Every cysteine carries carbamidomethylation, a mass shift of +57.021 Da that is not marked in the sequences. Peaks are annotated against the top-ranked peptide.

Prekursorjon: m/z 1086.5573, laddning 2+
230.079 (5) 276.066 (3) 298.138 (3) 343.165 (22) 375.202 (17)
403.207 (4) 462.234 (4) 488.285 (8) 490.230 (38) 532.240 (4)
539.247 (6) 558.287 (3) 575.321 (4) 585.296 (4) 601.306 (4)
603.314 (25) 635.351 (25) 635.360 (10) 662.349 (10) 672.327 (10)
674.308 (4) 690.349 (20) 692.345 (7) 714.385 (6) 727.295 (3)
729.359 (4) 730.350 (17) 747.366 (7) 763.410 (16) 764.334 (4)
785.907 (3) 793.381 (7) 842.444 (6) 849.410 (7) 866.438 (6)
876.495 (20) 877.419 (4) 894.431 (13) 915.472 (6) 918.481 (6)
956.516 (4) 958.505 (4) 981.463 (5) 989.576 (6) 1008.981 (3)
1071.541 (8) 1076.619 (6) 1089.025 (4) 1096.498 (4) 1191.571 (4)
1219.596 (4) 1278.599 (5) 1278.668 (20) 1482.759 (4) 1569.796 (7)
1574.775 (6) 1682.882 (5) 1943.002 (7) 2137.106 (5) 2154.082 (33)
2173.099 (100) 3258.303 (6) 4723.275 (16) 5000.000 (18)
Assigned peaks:
y3 375.202
y4 488.285
y5 635.351
y6 763.410
y7 876.495
y8 989.576
y9 1076.619
y11 1278.668
y13 1482.759
y14 1569.796
y15 1682.882
y16++ 915.472
y17 1943.002
b2 230.079
b3 343.165
b4 490.230
b5 603.314
b6 690.349
b7 747.366
b8 894.431
b9 981.463
b10 1096.498
b5-H2O 585.296
b6-H2O 672.327
b7-H2O 729.359
b7-NH3 730.350
b8-NH3 877.419
b12-H2O 1278.599
a4 462.234
a5 575.321
a6 662.349
a8 866.438
Putative IDs: {"NDIFLSGFSDSILQFIAER": "99%"}
Backbone bonds with an ion: 15 of 18 | Precursor neutral mass: 2171.100 Da | Order taken from the database: N1-D2, A17-R19

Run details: The biological material was derived from Adineta vaga. Conditions of this sample: material: whole animal soluble protein extract. Proteolytic enzyme: trypsin. Analysis was carried out on timsTOF Pro.